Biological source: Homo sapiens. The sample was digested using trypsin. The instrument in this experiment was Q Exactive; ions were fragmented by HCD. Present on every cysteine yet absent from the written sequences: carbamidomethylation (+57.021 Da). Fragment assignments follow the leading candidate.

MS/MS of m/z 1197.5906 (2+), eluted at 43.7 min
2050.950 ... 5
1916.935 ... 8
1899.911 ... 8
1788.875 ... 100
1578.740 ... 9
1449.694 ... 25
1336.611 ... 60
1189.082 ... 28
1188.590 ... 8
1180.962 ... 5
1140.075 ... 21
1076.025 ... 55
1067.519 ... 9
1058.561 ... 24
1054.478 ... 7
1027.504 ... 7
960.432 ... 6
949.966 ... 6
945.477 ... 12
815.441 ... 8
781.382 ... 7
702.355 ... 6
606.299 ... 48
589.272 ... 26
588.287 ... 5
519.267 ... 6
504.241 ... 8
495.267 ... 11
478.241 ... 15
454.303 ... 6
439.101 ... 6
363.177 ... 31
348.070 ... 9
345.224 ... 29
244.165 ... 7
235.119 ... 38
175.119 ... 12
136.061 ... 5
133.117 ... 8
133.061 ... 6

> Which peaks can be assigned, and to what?
* 175.119 = y1
* 345.224 = y3
* 781.382 = y7
* 1054.478 = y10
* 1336.611 = y13
* 1449.694 = y14
* 1578.740 = y15
* 1788.875 = y17
* 1916.935 = y18
* 1027.504 = y19++
* 1076.025 = y20++
* 1140.075 = y21++
* 478.241 = b4
* 606.299 = b5
* 945.477 = b8
* 1058.561 = b9
* 1899.911 = y18-NH3
* 949.966 = y18-H2O++
* 1067.519 = y20-NH3++
* 588.287 = b5-H2O
* 589.272 = b5-NH3
* 1188.590 = parent-H2O++
* 1189.082 = parent-NH3++
* 235.119 = int. PH
* 363.177 = int. PHQ
* 702.355 = int. PHQPLE

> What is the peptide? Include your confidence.
DKPHQPLELPNAGSEFSSDLGR, probability 99%

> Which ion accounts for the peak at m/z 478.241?
Ion b4 is the peak at m/z 478.241: the first 4 residues (DKPH), charge 1+.

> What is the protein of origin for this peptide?
Cardiomyopathy-associated protein 5 (CMYA5, Q8N3K9), residues 1626 to 1647.

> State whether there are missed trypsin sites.
Zero missed sites.